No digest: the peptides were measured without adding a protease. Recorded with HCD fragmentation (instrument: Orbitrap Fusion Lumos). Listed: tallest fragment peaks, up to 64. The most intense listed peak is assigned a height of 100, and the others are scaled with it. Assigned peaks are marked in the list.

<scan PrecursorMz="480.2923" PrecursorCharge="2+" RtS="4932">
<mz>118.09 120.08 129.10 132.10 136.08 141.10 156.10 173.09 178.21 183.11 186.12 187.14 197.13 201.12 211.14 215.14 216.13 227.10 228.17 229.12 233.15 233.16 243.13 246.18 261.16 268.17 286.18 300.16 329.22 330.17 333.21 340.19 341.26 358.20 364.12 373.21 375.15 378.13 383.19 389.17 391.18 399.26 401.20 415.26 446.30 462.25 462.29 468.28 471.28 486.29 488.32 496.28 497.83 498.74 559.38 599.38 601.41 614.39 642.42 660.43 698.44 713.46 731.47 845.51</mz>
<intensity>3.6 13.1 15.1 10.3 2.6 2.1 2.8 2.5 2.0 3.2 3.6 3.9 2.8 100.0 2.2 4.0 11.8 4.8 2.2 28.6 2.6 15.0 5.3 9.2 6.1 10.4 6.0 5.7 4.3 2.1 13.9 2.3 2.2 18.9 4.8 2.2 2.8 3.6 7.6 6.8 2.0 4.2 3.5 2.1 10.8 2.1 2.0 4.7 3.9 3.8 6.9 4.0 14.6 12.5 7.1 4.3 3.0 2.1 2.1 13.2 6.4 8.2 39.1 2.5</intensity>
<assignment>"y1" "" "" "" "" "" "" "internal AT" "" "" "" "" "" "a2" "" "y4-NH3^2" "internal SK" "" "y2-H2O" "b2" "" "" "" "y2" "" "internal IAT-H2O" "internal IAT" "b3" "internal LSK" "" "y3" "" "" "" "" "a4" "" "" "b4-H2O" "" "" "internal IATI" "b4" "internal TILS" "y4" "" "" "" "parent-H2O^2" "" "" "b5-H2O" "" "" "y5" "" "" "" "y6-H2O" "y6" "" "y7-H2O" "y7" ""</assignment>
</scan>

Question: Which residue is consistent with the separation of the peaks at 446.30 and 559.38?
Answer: The interval measures 113.08 and matches leucine or isoleucine (L/I), residue mass 113.08.

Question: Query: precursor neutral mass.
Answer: In daltons, 958.570, from (m/z − 1.00728) × 2.

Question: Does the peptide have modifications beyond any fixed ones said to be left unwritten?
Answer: Modifications to report: none.

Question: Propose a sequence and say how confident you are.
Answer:
1) DIATILSKV, almost certain, 99%

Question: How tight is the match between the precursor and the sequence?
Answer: Theoretical m/z 480.2922; mass error +0.2 ppm.

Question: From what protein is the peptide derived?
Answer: Outer kinetochore KNL1 complex subunit KNL1 (KNL1, Q8NG31), residues 2308 to 2316.